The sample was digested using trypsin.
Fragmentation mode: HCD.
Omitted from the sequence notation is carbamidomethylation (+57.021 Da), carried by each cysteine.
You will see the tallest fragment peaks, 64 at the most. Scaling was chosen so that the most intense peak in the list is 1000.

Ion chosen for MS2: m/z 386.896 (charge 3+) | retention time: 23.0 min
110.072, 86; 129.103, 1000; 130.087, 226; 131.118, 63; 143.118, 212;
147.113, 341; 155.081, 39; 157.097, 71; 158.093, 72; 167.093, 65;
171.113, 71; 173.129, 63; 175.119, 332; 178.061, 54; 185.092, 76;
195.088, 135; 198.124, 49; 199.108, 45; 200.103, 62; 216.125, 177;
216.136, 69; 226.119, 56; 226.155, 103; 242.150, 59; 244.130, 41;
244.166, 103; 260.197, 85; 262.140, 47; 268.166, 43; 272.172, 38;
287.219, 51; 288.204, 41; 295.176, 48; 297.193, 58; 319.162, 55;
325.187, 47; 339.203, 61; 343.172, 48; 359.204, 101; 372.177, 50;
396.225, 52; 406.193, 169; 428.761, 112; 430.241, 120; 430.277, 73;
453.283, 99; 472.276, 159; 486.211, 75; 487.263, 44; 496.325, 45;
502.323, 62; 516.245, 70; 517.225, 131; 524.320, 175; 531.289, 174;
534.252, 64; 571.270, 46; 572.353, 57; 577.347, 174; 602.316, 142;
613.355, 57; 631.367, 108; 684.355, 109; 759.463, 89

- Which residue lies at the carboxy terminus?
  Lysine (K)

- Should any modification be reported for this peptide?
  No.

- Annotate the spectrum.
  147.113: y1+ +K, 260.197: y2+ +L, 502.323: y4+ +EL, 631.367: y5+ +E, 759.463: y6+ +K, 428.761: y7++ +P, 472.276: y8++ +S, 216.136: b2+ +SK, 129.103: y1-H2O+, 130.087: y1-NH3+, 613.355: y5-H2O+, 198.124: b2-H2O+, 199.108: b2-NH3+, 372.177: internal EEL

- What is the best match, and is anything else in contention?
  SKSPKEELLK (secure)